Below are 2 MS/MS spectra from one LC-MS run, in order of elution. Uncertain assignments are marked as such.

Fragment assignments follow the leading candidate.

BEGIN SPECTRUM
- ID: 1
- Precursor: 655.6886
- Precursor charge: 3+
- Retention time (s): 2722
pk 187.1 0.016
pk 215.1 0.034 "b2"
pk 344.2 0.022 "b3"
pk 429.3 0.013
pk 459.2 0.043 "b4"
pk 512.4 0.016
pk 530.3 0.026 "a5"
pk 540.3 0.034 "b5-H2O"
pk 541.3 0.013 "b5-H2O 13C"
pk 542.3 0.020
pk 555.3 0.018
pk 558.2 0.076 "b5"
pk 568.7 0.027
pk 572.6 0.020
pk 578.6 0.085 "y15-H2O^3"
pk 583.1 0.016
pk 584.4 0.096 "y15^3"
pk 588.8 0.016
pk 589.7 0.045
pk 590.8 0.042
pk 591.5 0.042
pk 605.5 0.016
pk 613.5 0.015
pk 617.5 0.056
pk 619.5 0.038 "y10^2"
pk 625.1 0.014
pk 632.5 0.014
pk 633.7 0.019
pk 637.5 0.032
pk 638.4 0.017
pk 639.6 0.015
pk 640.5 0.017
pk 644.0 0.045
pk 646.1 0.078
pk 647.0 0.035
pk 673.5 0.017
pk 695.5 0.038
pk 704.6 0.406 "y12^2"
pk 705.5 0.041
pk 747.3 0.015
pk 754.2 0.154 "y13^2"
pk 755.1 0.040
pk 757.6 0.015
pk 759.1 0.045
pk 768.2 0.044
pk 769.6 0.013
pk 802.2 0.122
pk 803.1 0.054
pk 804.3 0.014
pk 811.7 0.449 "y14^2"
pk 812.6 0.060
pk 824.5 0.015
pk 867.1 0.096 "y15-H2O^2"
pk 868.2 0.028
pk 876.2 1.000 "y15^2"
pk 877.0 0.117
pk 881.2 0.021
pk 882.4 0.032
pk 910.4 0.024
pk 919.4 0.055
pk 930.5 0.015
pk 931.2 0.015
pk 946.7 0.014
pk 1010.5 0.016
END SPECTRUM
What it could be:
#1 DVEDVVATILNRERHAK (confident)
Precursor mass error: +0.0 ppm
Cleavages seen: 5 of 16
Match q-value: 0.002

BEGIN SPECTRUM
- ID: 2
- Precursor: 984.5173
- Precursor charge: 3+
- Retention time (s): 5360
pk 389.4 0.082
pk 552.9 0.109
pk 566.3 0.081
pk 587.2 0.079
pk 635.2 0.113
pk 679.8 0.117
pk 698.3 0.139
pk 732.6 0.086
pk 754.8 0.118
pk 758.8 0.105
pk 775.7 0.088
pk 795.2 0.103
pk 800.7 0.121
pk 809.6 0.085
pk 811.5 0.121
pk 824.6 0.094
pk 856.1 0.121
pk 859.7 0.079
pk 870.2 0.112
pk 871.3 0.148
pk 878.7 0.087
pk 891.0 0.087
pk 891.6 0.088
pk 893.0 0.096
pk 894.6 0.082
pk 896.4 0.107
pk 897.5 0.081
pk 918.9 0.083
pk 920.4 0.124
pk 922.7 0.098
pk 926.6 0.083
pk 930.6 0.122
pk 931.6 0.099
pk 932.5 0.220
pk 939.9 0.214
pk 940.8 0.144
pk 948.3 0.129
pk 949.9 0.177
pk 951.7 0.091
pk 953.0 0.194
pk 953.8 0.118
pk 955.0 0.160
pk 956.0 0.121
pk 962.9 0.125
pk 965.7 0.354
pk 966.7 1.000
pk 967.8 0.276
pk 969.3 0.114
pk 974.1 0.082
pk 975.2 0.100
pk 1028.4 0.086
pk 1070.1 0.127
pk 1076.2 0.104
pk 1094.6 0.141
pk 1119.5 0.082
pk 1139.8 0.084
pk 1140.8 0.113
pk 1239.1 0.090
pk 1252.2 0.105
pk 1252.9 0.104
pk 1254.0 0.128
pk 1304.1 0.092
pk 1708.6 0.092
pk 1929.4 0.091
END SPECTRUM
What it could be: not identified

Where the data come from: The sample was prepared from Bacillus subtilis subsp. subtilis str. 168. Conditions of this sample: strain: 168 trp+; material: cells (intracellular proteins); extract: Lys-C digest; method: LTQ Orbitrap Elite, CID. Peptides were fragmented with CID. Fragment masses are of low resolution, good to about 0.5 m/z.